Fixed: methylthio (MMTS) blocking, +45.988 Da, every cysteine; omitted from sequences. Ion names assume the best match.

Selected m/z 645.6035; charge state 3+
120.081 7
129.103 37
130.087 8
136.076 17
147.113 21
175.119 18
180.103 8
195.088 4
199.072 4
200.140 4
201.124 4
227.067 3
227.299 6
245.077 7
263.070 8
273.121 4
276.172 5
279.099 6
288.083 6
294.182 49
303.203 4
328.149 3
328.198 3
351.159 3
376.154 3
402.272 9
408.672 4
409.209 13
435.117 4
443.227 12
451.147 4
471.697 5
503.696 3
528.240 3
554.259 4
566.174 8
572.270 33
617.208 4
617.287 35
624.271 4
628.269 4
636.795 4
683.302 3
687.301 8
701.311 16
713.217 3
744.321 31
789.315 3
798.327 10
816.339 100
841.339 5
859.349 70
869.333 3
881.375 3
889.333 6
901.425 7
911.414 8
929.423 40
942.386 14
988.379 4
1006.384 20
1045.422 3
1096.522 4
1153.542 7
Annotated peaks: y1 +K (147.113), y2 +F (294.182), y3 +D (409.209), y5 +DY (687.301), y6 +G (744.321), y7 +D (859.349), y8 +M[Oxidation] (1006.384), y8++ (503.696), b2 +KA (200.140), b4 +GA (328.198), b5 +D (443.227), b6 +E (572.270), b7 +E (701.311), b7++ (351.159), b8 +D (816.339), b8++ (408.672), b9 +L (929.423), y1-H2O (129.103), y1-NH3 (130.087), y2-H2O (276.172), y7-H2O (841.339), y8-CH4SO (942.386), y8-H2O (988.379), y8-CH4SO++ (471.697), b3-H2O++ (120.081), b6-H2O (554.259), b7-H2O (683.302), b8-H2O (798.327), b9-H2O (911.414), a9 (901.425), parent-CH4SO+++ (624.271), int. DE-H2O (227.067), int. DE (245.077), int. M[Oxidation]D (263.070), int. DY (279.099), int. DGD (288.083), int. DLM[Oxidation] (376.154), int. M[Oxidation]DGD (435.117), int. DGDY (451.147), imm Y (136.076)
Best candidate: KAGADEEDLM[Oxidation]DGDYDFK (99%)
Chemical formula: C81H119N19O34S | Monoisotopic mass: 1933.7888 Da | Matched intensity: 80% | Bond coverage: 13 of 16 | Precursor neutral mass: 1933.789 Da | Order not fixed by the main ion series: K1-A2, G3-A4, D13-Y14

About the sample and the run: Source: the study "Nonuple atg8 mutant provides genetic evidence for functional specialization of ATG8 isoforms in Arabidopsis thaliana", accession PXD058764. organism=Arabidopsis thaliana. Sample details: strain: Col-0; material: seedlings, 7-day-old; extract: streptavidin pull-down of biotinylated proteins, on-bead trypsin digest. Proteins were subjected to digestion with trypsin. Note that the data were acquired on Orbitrap Exploris 480 with HCD fragmentation.